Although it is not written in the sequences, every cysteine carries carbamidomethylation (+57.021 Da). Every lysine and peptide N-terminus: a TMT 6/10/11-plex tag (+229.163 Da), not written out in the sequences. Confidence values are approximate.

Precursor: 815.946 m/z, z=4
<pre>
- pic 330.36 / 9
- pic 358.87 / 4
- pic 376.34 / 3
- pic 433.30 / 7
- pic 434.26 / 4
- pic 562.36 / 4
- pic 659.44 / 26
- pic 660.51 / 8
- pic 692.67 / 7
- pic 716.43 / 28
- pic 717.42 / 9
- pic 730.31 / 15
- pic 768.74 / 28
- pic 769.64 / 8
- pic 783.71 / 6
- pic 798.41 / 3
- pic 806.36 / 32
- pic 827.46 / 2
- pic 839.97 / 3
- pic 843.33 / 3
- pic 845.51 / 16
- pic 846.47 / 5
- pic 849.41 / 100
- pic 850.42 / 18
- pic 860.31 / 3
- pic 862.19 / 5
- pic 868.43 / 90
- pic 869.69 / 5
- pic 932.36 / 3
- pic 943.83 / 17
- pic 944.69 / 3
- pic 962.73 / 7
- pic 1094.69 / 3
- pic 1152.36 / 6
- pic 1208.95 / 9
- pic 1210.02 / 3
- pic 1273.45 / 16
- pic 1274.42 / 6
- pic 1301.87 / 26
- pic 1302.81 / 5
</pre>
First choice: LEGDLKGPHVDVSGPDIDIEGPEGK
Match probability: 0.99
Modified residues: only the fixed ones
Calculated mass: 3259.7545 Da
Bonds covered: 10 of 24
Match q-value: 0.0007
Observed mass: 3259.755 Da
Order not shown by the fragments: L1-V12, S13-G14, P15-I17
Ions assigned:
- 849.41: b(20)^3
- 868.43: b(21)^3
- 806.36: b(19)^3
- 768.74: b(18)^3
- 716.43: y(5)
- 1301.87: b(21)^2 or y(10)
- 659.44: y(4)
- 943.83: b(23)^3
- 845.51: y(6)
- 1273.45: b(20)^2
- 730.31: b(17)^3
- 1208.95: b(19)^2
- 330.36: y(4)^2
- 717.42: y(5) 13C
- 660.51: y(4) 13C
- 433.30: y(2)
- 1152.36: b(18)^2
- 846.47: y(6) 13C
- 562.36: y(3)
- 358.87: y(5)^2
- 1094.69: b(17)^2
- 860.31: b(12)^2
- 376.34: y(1)
- 932.36: b(14)^2
- 827.46: y(6)-18

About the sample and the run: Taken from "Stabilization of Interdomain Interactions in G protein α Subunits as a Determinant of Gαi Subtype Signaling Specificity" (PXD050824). This one is from Homo sapiens. On-bead tryptic digestion of proximity-labeled proteins, TMT 11-plex labeling, high-pH reversed-phase fractionation into eight fractions; nanoLC C18 50 cm, Orbitrap Fusion with multinotch SPS-MS3 quantitation. Digestion protease: trypsin. Data were collected with CID fragmentation on Orbitrap Fusion. Fragment masses are of low resolution, good to about 0.5 m/z.